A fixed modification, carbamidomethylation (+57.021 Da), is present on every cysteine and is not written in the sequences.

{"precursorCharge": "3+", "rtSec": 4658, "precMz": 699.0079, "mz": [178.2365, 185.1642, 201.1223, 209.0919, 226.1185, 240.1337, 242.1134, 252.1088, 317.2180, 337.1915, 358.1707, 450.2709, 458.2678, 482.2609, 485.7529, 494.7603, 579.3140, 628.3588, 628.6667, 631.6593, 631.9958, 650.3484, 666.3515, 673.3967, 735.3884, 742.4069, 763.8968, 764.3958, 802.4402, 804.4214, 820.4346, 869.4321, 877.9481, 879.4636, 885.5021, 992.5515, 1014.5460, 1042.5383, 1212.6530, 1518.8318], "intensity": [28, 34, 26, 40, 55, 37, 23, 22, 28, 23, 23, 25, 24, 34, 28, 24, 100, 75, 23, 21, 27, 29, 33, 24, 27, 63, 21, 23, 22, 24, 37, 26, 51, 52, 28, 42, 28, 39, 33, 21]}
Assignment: NKDLEGQLS[Phospho]DLEQRLEK
Confidence: probable
Modified residues: phosphorylation on S9 | Calculated monoisotopic mass: 2093.9994 Da | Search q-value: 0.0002 | Protein: Homer protein homolog 1 (Homer1, Q9Z2Y3) | Protein positions: 310-326 | Protein's organism: Mus musculus
Assignments: b2-NH3 at 226.12, b3 at 358.17, y7 2+ at 458.27, p-H3PO4 3+ at 666.35, y5 at 673.40, y13-H3PO4 2+ at 763.90, y13-H3PO4 2+ 13C at 764.40, y6 at 802.44, y14-H3PO4 2+ at 820.43, y14 2+ at 869.43, y15-H3PO4 2+ at 877.95, y10-H3PO4 at 1212.65

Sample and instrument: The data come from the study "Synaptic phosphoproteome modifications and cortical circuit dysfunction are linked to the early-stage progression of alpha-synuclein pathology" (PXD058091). Organism(s): Mus musculus. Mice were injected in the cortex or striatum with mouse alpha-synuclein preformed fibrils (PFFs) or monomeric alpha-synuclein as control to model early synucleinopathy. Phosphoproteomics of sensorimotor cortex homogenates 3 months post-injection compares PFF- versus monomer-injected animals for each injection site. Sample conditions: strain: C57; material: sensorimotor cortex homogenate; treatment: alpha-synuclein preformed fibrils; time: 3 months post-injection; extract: phosphopeptide enrichment (PolyMAC). Protease: trypsin. MS2 spectra: HCD, acquired on Orbitrap Fusion Lumos.